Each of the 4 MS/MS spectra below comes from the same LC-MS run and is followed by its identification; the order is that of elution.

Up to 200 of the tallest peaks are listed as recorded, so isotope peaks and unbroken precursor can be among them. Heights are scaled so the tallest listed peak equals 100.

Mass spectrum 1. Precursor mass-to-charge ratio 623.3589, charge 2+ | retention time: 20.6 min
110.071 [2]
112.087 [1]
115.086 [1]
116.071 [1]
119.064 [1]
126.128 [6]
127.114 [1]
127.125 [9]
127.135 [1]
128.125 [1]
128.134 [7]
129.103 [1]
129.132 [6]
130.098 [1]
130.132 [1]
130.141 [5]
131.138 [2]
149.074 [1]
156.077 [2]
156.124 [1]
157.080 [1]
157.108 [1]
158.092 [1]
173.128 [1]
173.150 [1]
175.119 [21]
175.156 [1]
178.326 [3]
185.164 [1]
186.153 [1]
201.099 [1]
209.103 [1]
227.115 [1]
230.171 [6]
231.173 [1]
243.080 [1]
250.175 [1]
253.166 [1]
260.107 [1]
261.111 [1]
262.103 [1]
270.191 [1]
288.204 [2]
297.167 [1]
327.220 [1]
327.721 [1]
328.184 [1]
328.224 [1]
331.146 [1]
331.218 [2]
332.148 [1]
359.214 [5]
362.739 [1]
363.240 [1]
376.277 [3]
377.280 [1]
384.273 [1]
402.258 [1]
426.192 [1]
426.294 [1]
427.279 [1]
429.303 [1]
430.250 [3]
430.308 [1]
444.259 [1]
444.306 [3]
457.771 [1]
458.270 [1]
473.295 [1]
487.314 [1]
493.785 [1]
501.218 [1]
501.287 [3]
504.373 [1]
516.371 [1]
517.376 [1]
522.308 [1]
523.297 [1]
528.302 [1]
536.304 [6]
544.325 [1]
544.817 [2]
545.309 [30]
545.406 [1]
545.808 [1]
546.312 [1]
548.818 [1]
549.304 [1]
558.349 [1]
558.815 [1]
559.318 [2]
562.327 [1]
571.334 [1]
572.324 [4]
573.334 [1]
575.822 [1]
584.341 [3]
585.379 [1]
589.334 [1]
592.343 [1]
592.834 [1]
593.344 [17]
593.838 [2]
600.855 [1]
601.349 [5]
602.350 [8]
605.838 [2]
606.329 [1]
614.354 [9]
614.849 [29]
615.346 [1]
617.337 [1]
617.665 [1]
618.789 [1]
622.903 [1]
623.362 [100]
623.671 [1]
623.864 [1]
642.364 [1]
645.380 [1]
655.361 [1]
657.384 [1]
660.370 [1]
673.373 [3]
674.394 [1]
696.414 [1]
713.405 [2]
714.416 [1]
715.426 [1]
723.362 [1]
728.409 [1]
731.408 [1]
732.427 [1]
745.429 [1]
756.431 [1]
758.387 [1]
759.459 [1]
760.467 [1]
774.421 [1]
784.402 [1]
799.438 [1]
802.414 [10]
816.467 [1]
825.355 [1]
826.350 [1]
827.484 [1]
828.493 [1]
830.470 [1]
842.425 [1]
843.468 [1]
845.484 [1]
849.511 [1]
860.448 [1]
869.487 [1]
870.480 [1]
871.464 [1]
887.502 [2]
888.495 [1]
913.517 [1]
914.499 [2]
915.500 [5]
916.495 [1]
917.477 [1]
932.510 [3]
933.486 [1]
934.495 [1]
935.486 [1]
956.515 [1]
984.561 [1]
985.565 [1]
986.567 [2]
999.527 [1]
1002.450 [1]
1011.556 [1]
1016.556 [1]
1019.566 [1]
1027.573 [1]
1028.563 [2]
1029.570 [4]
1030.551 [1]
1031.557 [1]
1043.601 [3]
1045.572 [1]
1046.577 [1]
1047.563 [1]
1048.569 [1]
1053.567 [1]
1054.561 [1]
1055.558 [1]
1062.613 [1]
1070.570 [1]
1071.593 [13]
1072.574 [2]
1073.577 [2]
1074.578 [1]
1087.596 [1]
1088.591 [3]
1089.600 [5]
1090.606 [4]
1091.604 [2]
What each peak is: 175.119 y1 +R, 331.218 y2 +R, 444.306 y3 +I, 674.394 y5 +TE, 745.429 y6 +A, 816.467 y7 +A, 887.502 y8 +A, 444.259 y8 2+, 359.214 b1 +[TMT6plex]-E, 430.250 b2 +A, 501.287 b3 +A, 572.324 b4 +A, 673.373 b5 +T, 802.414 b6 +E, 915.500 b7 +I, 1071.593 b8 +R, 536.304 b8 2+, 157.108 y1-H2O, 158.092 y1-NH3, 426.294 y3-H2O, 427.279 y3-NH3, 728.409 y6-NH3, 799.438 y7-NH3, 869.487 y8-H2O, 870.480 y8-NH3, 655.361 b5-H2O, 784.402 b6-H2O, 402.258 a2, 473.295 a3, 645.380 a5, 774.421 a6, 1043.601 a8, 614.354 prec-H2O 2+, 614.849 prec-NH3 2+, 623.362 prec 2+, 270.191 internal IR, 112.087 Imm-R-NH3, 230.171 whole tag, 126.128 tag reporter, 127.125 tag reporter, 127.135 tag reporter, 128.125 tag reporter, 128.134 tag reporter, 129.132 tag reporter, 130.132 tag reporter, 130.141 tag reporter, 131.138 tag reporter, 231.173 whole tag iso1, 615.346 prec-NH3 2+ iso1, 623.864 prec 2+ iso1, 916.495 b7 iso1
First choice: [TMT6plex]-EAAATEIRR - high, 99%

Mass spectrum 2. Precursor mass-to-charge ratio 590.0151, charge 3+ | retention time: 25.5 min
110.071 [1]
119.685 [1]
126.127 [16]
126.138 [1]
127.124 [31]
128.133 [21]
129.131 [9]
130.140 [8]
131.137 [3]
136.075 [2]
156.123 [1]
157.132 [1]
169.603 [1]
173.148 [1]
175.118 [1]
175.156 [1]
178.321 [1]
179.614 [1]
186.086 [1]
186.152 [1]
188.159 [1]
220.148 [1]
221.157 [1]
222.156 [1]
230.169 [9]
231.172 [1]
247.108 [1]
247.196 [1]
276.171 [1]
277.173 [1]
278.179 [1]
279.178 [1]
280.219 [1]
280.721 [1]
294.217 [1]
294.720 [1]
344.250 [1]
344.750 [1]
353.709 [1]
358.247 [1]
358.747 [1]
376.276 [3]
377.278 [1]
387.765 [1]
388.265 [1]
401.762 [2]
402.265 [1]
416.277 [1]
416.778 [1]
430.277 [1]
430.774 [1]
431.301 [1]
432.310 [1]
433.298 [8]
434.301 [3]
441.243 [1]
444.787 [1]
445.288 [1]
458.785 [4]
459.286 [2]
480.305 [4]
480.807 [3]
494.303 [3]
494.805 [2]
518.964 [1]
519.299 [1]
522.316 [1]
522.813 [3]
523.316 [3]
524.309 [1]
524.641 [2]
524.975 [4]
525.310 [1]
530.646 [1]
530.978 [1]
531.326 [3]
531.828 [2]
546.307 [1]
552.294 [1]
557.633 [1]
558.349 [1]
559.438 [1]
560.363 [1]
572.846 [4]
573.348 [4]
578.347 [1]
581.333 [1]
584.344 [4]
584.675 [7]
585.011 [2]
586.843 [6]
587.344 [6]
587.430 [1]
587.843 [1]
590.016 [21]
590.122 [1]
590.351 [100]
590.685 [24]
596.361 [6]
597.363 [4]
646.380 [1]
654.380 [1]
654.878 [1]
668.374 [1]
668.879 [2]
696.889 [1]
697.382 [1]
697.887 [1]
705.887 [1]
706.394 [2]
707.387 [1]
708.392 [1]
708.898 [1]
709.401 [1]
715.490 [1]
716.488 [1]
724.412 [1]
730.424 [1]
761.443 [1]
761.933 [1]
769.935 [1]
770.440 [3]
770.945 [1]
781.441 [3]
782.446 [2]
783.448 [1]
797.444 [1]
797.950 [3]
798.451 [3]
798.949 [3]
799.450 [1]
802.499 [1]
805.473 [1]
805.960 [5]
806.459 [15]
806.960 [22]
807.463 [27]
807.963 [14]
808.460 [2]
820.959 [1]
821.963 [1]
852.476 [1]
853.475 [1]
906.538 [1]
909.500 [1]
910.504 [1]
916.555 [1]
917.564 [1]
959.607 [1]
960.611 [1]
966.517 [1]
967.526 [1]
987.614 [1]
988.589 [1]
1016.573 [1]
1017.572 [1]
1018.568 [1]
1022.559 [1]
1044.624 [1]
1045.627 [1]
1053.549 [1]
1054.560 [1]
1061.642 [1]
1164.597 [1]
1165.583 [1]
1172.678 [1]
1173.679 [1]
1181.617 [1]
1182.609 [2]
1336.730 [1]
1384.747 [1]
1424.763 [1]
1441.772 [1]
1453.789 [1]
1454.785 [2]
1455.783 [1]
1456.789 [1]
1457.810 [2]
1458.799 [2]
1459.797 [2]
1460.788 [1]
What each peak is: 376.276 y1 +K[TMT6plex], 433.298 y2 +G, 596.361 y3 +Y, 724.412 y4 +Q, 781.441 y5 +G, 852.476 y6 +A, 909.500 y7 +G, 966.517 y8 +G, 1053.549 y9 +S, 1181.617 y10 +Q, 587.430 b1 +[TMT6plex]-K[TMT6plex], 294.217 b1 2+, 715.490 b2 +Q, 358.247 b2 2+, 401.762 b3 2+ +S, 430.277 b4 2+ +G, 916.555 b5 +G, 458.785 b5 2+, 494.303 b6 2+ +A, 1044.624 b7 +G, 522.813 b7 2+, 1172.678 b8 +Q, 586.843 b8 2+, 668.374 b9 2+ +Y, 696.889 b10 2+ +G, 578.347 y3-H2O, 707.387 y4-NH3, 559.438 a1, 584.344 prec-NH3 3+, 590.016 prec 3+, 186.086 internal GGA, 136.075 Imm-Y, 230.169 whole tag, 126.127 tag reporter, 127.124 tag reporter, 128.133 tag reporter, 129.131 tag reporter, 130.140 tag reporter, 131.137 tag reporter, 231.172 whole tag iso1, 294.720 b1 2+ iso1, 358.747 b2 2+ iso1, 377.278 y1 iso1, 402.265 b3 2+ iso1, 430.774 b4 2+ iso1, 434.301 y2 iso1, 459.286 b5 2+ iso1, 494.805 b6 2+ iso1, 523.316 b7 2+ iso1, 584.675 prec-NH3 3+ iso1, 585.011 prec-NH3 3+ iso2, 587.344 b8 2+ iso1, 587.843 b8 2+ iso2, 597.363 y3 iso1, 708.392 y4-NH3 iso1, 782.446 y5 iso1, 783.448 y5 iso2, 853.475 y6 iso1, 910.504 y7 iso1, 917.564 b5 iso1, 967.526 y8 iso1, 1045.627 b7 iso1, 1054.560 y9 iso1, 1173.679 b8 iso1
First choice: [TMT6plex]-K[TMT6plex]QSGGAGQYGK[TMT6plex] - high, 99%

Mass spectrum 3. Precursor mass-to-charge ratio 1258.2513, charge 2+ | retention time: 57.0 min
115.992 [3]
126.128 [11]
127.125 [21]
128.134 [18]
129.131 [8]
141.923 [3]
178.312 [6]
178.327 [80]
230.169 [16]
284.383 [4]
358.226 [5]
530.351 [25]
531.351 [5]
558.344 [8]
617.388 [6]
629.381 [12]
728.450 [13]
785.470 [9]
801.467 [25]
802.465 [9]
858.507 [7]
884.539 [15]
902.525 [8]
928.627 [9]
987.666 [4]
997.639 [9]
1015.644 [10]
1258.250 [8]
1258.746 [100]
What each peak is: 530.351 y3 +PGK[TMT6plex], 617.388 y4 +S, 801.467 y6 +PS, 902.525 y7 +T, 928.627 b4, 1015.644 b5 +S, 997.639 b5-H2O, 987.666 a5, 1258.250 prec 2+, 230.169 whole tag, 126.128 tag reporter, 127.125 tag reporter, 128.134 tag reporter, 129.131 tag reporter, 531.351 y3 iso1, 802.465 y6 iso1
First choice: [TMT6plex]-VK[TMT6plex]LESPTVSTLTPSSPGK[TMT6plex] - fairly high, 90%

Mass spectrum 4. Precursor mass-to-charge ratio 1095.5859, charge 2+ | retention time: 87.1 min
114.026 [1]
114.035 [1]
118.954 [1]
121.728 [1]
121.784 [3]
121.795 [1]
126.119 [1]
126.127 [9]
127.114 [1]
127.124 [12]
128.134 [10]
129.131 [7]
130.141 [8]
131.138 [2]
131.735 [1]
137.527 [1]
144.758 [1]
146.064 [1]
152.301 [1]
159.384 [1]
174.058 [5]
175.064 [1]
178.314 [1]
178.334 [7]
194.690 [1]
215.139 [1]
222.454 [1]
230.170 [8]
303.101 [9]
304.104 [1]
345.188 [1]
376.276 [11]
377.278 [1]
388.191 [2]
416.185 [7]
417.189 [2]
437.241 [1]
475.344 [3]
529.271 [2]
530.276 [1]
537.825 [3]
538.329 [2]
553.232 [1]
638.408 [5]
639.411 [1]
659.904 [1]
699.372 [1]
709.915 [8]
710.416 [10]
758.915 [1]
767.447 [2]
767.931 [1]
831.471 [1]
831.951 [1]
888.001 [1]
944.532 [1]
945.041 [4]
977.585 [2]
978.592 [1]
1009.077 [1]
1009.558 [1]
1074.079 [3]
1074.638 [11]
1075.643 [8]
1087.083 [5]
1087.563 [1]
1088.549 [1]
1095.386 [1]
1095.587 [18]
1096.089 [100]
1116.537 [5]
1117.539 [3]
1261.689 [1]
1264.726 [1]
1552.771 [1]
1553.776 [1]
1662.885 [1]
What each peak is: 376.276 y1 +K[TMT6plex], 475.344 y2 +V, 638.408 y3 +Y, 767.447 y4 +E, 977.585 y6 +PL, 1074.638 y7 +P, 709.915 y10 2+ +TSR, 888.001 y13 2+ +IQD, 944.532 y14 2+ +L, 174.058 b1 +[Acetyl]-M, 303.101 b2 +E, 416.185 b3 +L, 529.271 b4 +I, 1116.537 b9, 1552.771 b13, 758.915 y11-NH3 2+, 146.064 a1, 388.191 a3, 1088.549 a9, 1087.083 prec-NH3 2+, 1095.587 prec 2+, 345.188 internal TSR, 437.241 internal PPLE, 699.372 internal PPLEYV, 230.170 whole tag, 126.119 tag reporter, 126.127 tag reporter, 127.124 tag reporter, 128.134 tag reporter, 129.131 tag reporter, 130.141 tag reporter, 131.138 tag reporter, 304.104 b2 iso1, 377.278 y1 iso1, 417.189 b3 iso1, 530.276 b4 iso1, 639.411 y3 iso1, 710.416 y10 2+ iso1, 978.592 y6 iso1, 1075.643 y7 iso1, 1117.539 b9 iso1, 1553.776 b13 iso1
First choice: [Acetyl]-MELIQDTSRPPLEYVK[TMT6plex] - high, 99%

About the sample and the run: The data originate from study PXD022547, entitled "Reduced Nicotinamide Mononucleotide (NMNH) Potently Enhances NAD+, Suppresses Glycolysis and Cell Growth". The biological source of the sample is Homo sapiens. The study tests whether reduced nicotinamide mononucleotide (NMNH) raises NAD+ and NADH more strongly than NMN and how it affects glycolysis, the TCA cycle and cell growth. Proteomics of human cultured cells treated with NMNH or control used TMT sixplex labelling, so each run holds a mix of conditions, apparently split into HPLC fractions. Experimental condition: material: cultured cells. Digestion protease: trypsin. The peptide ions were fragmented by HCD; the mass spectrometer was Orbitrap Fusion Lumos.